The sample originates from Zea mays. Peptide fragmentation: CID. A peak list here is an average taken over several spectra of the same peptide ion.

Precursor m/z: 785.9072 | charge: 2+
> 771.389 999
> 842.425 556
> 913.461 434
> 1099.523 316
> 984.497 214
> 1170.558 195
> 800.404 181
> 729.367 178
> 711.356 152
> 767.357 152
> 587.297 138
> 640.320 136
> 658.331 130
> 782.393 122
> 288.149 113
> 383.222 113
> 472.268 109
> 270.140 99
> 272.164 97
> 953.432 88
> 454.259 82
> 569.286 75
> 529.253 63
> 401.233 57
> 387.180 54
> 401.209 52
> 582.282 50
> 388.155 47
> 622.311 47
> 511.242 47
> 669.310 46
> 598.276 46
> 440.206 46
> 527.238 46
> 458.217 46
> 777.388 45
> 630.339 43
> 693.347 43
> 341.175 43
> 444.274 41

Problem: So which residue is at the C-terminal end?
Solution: Arginine (R).

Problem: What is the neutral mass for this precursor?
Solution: A neutral mass of 1569.800 Da follows from (m/z − 1.00728) × 2.

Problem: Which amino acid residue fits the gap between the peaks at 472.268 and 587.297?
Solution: Between the peaks lies a gap of 115.029, matching aspartate (D), for which the residue mass is 115.027.

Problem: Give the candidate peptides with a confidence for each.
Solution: SLSLADAAAPSSVEPR [high]

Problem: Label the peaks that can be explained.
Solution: [(270.14, "b3-H2O"), (288.15, "b3"), (383.22, "b4-H2O"), (387.18, "SLAD internal"), (401.21, "y3"), (401.23, "b4"), (444.27, "a5"), (454.26, "b5-H2O"), (472.27, "b5"), (569.29, "b6-H2O"), (587.30, "b6"), (630.34, "a7"), (640.32, "b7-H2O"), (658.33, "b7"), (711.36, "b8-H2O"), (729.37, "b8"), (771.39, "y7"), (777.39, "prec-NH3++"), (782.39, "b9-H2O"), (800.40, "b9"), (842.43, "y8"), (913.46, "y9"), (1099.52, "y11")]

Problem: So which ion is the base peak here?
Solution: The signal at m/z 771.389 corresponds to y7, namely the last 7 residues (PSSVEPR), charge 1+.